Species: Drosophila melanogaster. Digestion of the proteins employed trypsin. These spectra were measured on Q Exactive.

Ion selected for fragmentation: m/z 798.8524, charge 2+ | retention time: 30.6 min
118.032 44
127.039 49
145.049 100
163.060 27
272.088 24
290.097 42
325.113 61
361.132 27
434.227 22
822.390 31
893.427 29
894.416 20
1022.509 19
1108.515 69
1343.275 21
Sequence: SSDAQSQATASEAESK
ID confidence: 0.90
Elemental formula: C61H101N19O31
Calculated monoisotopic mass: 1595.6911 Da
Precursor mass error: -0.5 ppm
From protein: Opsin Rh1 (ninaE, P06002)
Protein's organism: Drosophila melanogaster
Fragment assignments: {"1108.52": "y11", "290.10": "b3", "822.39": "y8", "893.43": "y9", "361.13": "b4", "272.09": "b3-H2O", "434.23": "y4"}